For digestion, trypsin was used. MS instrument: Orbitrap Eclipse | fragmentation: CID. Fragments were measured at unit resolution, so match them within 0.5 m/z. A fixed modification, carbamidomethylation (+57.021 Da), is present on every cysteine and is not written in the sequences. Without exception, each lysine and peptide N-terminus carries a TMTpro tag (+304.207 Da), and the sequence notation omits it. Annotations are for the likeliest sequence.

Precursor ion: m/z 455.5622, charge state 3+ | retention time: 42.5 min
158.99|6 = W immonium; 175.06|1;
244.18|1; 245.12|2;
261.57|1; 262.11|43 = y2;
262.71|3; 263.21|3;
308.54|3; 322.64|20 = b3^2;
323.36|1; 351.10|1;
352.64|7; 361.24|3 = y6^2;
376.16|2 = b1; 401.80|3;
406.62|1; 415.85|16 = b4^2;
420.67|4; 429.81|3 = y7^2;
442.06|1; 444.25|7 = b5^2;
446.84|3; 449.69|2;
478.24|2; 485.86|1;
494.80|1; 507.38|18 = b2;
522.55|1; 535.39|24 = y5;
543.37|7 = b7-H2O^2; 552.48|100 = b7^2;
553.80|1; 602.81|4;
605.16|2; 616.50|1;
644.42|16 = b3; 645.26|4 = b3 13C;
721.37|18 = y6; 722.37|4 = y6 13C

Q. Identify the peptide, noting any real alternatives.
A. AMHWGTDSR (0.99)

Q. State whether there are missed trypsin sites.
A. None present.

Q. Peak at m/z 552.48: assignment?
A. Assignment for m/z 552.48: b7^2, i.e. the first 7 residues (AMHWGTD), charge 2+.

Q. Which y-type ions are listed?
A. y2, y5, y6 and y7.

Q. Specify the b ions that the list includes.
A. b1, b2, b3, b4, b5 and b7.